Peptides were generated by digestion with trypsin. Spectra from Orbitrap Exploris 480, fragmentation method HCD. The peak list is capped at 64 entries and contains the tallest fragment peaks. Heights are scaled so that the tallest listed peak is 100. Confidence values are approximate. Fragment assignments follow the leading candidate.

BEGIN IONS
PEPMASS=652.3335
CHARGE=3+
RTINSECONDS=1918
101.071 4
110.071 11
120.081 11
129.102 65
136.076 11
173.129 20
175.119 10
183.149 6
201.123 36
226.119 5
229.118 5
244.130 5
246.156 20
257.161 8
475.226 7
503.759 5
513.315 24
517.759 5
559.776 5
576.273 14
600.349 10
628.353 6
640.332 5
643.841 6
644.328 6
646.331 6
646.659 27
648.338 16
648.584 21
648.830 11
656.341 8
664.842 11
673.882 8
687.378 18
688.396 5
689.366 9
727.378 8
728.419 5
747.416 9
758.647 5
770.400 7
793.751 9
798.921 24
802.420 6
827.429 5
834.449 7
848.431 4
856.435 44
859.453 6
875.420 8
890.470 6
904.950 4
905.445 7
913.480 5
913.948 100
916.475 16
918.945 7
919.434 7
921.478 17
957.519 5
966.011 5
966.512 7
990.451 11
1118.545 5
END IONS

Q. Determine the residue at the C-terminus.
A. Arginine, symbol R.

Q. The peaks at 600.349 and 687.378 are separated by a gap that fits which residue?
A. A difference of 87.029 is observed; it matches serine (S), residue mass 87.032.

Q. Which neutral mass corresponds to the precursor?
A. With 1.00728 as the proton mass, (m/z − 1.00728) × 3 = 1953.979 Da.

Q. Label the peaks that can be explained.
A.
y1 +R: 175.119
y5: 513.315
y5^2: 257.161
y6 +S: 600.349
y7 +S: 687.378
y8 +F: 834.449
y9 +S: 921.478
y13^2: 673.882
y14^2 +F: 747.416
y15^2 +C: 798.921
y16^2 +D: 856.435
y17^2 +D: 913.948
b2 +KD: 244.130
b9^2: 517.759
y17-H2O^2: 904.950
b2-H2O: 226.119
parent-H2O^3: 646.331
parent-NH3^3: 646.659
immonium F: 120.081
y17-H2O^2 iso1: 905.445

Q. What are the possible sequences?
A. KDDCFGRLVSFSSPALGR, 99%

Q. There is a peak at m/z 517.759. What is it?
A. The ion observed at m/z 517.759 is b9^2. It represents the first 9 residues (KDDCFGRLV), charge 2+.